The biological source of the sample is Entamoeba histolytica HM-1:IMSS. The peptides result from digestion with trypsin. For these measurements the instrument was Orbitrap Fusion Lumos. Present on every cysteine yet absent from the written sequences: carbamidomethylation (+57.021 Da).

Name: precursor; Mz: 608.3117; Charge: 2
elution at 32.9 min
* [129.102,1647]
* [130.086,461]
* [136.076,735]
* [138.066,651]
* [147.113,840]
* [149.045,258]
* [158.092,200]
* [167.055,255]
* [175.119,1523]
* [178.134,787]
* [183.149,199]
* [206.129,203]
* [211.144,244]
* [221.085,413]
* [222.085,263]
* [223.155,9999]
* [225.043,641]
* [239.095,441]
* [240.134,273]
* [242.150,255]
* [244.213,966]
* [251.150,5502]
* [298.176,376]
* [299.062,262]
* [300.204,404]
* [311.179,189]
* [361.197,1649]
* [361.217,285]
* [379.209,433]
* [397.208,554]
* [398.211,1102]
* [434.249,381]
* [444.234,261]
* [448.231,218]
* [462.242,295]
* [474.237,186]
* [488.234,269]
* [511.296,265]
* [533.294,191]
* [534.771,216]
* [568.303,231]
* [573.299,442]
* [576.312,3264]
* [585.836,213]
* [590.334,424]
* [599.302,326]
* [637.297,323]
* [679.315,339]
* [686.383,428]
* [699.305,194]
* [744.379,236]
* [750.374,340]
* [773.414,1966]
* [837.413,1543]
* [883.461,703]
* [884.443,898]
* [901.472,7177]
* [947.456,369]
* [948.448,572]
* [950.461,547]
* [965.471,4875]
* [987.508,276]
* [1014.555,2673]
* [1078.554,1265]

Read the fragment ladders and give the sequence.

Precursor neutral mass is 1214.609 Da (m/z 608.3117, charge state 2+).

y ladder from the C-terminus, baseline water + proton = 19.018:
y1 175.119: +156.101 = R
y? 361.217: +186.098 = maybe W, or S + V; order not shown
y? 637.297: +276.080 = maybe E + M(+15.99); order not shown
y? 750.374: +113.077 = L/I
y? 837.413: +87.039 = S
y? 965.471: +128.058 = Q
y? 1078.554: +113.083 = L/I
Spacing between the final y ion and MH+: 137.06 = H

b series | from N-terminus | start H+ (1.007):
b2 251.150: +250.143 = maybe H + L/I; order not shown
b3 379.209: +128.059 = Q

Reading, N- to C-terminus: HLQSL[276.080 Da][186.098 Da]R (unresolved stretches are given as masses). Mass does not tell L from I, so L stands for either.

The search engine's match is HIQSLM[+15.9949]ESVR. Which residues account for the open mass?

M[+15.9949]E weighs 276.078, for the gap of 276.080.
SV weighs 186.100, for the gap of 186.098.
Peptide mass: 1214.608 Da (calculated).

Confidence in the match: confident
Identified fragments: 223.155 is a2 | 901.472 is y8-CH4SO | 251.150 is b2 | 965.471 is y8 | 576.312 is precursor-CH4SO^2 | 1014.555 is y9-CH4SO | 773.414 is y7-CH4SO | 361.197 is b3-H2O | 837.413 is y7 | 175.119 is y1 | 1078.554 is y9 | 948.448 is y8-NH3 | 573.299 is y5-CH4SO | 379.209 is b3 | 686.383 is y6-CH4SO | 947.456 is y8-H2O | 750.374 is y6 | 599.302 is precursor-H2O^2 | 637.297 is y5 | 361.217 is y3 | 242.150 is internal-IQ | 448.231 is b4-H2O | 158.092 is y1-NH3 | 474.237 is y8-H2O^2